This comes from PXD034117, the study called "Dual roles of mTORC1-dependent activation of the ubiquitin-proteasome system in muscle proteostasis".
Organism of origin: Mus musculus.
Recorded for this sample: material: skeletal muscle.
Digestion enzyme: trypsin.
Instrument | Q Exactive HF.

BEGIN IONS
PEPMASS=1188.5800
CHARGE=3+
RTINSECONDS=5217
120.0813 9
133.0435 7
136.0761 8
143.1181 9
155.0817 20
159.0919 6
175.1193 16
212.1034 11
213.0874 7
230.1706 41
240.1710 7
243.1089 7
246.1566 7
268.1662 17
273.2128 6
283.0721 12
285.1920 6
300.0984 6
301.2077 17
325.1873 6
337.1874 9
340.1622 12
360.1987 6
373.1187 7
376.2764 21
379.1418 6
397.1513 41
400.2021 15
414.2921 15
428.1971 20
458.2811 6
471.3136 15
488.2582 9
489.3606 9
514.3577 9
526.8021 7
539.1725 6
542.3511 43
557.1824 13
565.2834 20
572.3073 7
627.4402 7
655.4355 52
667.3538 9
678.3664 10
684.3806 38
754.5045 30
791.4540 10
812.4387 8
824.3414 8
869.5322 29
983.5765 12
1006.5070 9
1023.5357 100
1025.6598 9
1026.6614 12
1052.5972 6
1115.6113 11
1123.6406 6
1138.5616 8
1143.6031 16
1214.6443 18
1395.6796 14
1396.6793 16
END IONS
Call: [+229.1629]-ALGALVDNC[+57.0215]APGLC[+57.0215]PDWEAWDPNQPVQNAR
How sure: 0.99
Modifications: a TMT 6/10/11-plex tag on the N-terminus, carbamidomethylation on C9 and carbamidomethylation on C14
Elemental formula: C152[13C]4H236N43[15N]O48S2
Theoretical neutral mass: 3562.6925 Da
Precursor mass error: +7.2 ppm
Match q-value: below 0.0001
Protein: Filamin-C (Flnc, Q8VHX6)
Position in protein: 191-220
Taxon: Mus musculus
Observed mass: 3562.718 Da
Order taken from the database: P11-E18, A19-W20, P22-N23, P25-V26
Ion assignments:
ion	m/z
y(1)	175.1193
y(2)	246.1566
y(3)	360.1987
y(4)	488.2582
y(6)	684.3806
y(7)	812.4387
y(9)	1023.5357
y(10)	1138.5616
y(12)	1395.6796
b(1)	301.2077
b(2)	414.2921
b(3)	471.3136
b(4)	542.3511
b(5)	655.4355
b(6)	754.5045
b(7)	869.5322
b(8)	983.5765
b(9)	1143.6031
b(10)	1214.6443
y(6)-NH3	667.3538
y(9)-NH3	1006.5070
a(1)	273.2128
a(4)	514.3577
a(5)	627.4402
a(9)	1115.6113
internal PG	155.0817
internal PN	212.1034
internal PD	213.0874
internal NQ	243.1089
internal PGL	268.1662
internal QPV	325.1873
internal PNQ	340.1622
internal C[+57.0215]PD	373.1187
internal PGLC[+57.0215]	428.1971
C(cam) immonium	133.0435
W immonium	159.0919
whole tag	230.1706
y(12) iso1	1396.6793